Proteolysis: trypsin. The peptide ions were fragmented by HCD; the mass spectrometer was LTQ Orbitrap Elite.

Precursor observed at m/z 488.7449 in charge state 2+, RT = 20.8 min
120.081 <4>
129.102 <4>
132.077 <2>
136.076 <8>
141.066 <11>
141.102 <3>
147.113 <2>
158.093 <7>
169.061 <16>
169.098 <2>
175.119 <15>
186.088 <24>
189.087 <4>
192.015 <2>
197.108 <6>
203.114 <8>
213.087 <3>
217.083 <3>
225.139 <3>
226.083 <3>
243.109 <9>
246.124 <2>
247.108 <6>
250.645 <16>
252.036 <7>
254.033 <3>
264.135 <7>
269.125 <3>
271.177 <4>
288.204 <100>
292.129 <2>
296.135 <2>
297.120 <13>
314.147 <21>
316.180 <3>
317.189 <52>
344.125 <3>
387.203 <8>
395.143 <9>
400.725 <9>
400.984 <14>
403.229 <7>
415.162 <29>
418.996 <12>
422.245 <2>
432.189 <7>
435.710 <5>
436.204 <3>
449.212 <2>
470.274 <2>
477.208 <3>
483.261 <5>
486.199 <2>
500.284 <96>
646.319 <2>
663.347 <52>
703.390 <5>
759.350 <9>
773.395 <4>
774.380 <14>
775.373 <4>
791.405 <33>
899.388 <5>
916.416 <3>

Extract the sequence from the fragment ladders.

Charge 2+ and m/z 488.7449 put the neutral mass of the precursor at 975.475 Da.

y ions: C-terminus first, starting mass water plus a proton (19.018):
y1 175.119: +156.101 = R
y2 288.204: +113.085 = L/I
y3 403.229: +115.025 = D
y4 500.284: +97.055 = P
y5 663.347: +163.063 = Y
y6 791.405: +128.058 = Q
The last y ion falls 185.08 short of MH+, which corresponds to possibly A + N, or G + Q (order not shown)

b ions read from the N-terminal end; the starting point is a proton (1.007):
b2 186.088: +185.081 = possibly A + N, or G + Q (order not shown)
b3 314.147: +128.059 = Q
b4 477.208: +163.061 = Y

Together the steps give <185.081>QYPDLR, with each open stretch written as its mass. Mass does not tell L from I, so L stands for either.

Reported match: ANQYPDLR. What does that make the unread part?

Gap 185.081 -> AN (185.080)
Peptide mass: 975.477 Da (calculated).

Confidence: high
Fragment assignments: y(1) = 175.119 | y(2) = 288.204 | y(3) = 403.229 | y(4) = 500.284 | y(4)^2+ = 250.645 | y(5) = 663.347 | y(6) = 791.405 | b(2) = 186.088 | b(3) = 314.147 | b(4) = 477.208 | y(2)-NH3 = 271.177 | y(4)-NH3 = 483.261 | y(5)-NH3 = 646.319 | y(6)-H2O = 773.395 | y(6)-NH3 = 774.380 | y(6)-H2O^2+ = 387.203 | b(2)-NH3 = 169.061 | b(3)-H2O = 296.135 | b(3)-NH3 = 297.120 | a(2) = 158.093 | a(4) = 449.212 | internal PD = 213.087 | internal NQ = 243.109 | internal QY-CO = 264.135 | internal QY = 292.129 | Imm-Y = 136.076